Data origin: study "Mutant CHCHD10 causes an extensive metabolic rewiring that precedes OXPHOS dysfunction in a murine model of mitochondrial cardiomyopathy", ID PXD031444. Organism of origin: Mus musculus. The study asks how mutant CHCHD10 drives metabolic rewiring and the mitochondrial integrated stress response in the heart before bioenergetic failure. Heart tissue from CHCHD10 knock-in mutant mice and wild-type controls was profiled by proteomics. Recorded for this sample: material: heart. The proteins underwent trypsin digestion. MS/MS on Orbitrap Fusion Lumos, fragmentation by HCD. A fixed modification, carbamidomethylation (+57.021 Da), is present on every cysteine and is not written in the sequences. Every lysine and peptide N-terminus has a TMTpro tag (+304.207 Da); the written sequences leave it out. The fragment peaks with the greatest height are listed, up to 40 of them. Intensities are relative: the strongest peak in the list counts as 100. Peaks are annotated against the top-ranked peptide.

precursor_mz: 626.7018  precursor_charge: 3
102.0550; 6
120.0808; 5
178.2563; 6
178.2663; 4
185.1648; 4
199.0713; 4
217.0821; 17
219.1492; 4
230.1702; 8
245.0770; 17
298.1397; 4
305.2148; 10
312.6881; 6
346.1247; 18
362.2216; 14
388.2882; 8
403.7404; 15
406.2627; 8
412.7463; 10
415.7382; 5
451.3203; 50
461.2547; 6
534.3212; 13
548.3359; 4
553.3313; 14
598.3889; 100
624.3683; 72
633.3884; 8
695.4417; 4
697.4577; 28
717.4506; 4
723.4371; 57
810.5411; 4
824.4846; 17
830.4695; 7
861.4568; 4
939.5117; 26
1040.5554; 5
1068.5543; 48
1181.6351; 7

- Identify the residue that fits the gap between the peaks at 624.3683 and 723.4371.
  Observed 99.0688, residue mass 99.0684, matched to valine (V).

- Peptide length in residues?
  It has 11 residues.

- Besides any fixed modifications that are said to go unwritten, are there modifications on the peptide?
  No, nothing to report.

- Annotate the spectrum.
  102.06 = immonium E | 120.08 = immonium F | 199.07 = internal TD-H2O | 217.08 = internal TD | 245.08 = internal DE | 305.21 = tag ion | 346.12 = internal TDE | 406.26 = b1+ | 451.32 = y1+ | 553.33 = b2+ | 598.39 = y2+ | 624.37 = b3+ | 695.44 = a4+ | 697.46 = y3+ | 723.44 = b4+ | 810.54 = y4+ | 824.48 = b5+ | 939.51 = b6+ | 1040.56 = a7+ | 1068.55 = b7+ | 1181.64 = b8+

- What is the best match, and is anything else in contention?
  {"TFAVTDELVFK": "almost certain"}